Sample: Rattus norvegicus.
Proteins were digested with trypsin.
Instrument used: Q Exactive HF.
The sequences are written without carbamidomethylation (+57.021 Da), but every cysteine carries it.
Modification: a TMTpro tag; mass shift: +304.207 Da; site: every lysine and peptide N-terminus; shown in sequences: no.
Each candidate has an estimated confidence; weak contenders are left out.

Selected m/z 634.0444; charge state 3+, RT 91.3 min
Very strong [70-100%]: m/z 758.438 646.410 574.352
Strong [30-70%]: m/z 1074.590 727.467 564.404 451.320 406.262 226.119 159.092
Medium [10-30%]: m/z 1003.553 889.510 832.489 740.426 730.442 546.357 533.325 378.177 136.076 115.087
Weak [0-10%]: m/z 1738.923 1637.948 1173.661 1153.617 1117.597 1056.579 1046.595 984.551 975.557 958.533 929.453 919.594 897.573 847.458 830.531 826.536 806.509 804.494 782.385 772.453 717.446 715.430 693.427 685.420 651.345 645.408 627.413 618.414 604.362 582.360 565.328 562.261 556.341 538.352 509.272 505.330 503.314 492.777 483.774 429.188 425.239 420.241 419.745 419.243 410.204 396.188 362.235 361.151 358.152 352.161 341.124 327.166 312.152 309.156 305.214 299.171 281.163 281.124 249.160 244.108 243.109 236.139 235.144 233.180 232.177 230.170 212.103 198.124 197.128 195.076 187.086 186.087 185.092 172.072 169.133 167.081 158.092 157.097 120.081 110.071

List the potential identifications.
DLLWGNAVYLK
Assignment confidence: 0.99

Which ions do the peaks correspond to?
136.076 -> imm Y; 158.092 -> internal-NA-CO; 159.092 -> imm W; 172.072 -> internal-GN; 186.087 -> internal-NA; 243.109 -> internal-GNA; 244.108 -> internal-WG; 305.214 -> tag ion; 358.152 -> internal-WGN; 420.241 -> b1; 429.188 -> internal-WGNA; 451.320 -> y1; 505.330 -> a2; 533.325 -> b2; 564.404 -> y2; 618.414 -> a3; 646.410 -> b3; 727.467 -> y3; 804.494 -> a4; 826.536 -> y4; 832.489 -> b4; 889.510 -> b5; 897.573 -> y5; 975.557 -> a6; 1003.553 -> b6; 1046.595 -> a7; 1056.579 -> b7-H2O; 1074.590 -> b7; 1173.661 -> b8
Probable second peptide in the scan: SAMGMFVDAFSK (3+, m/z 633.67): 538.352 -> y2; 651.345 -> b4; 685.420 -> y3; 782.385 -> b5; 929.453 -> b6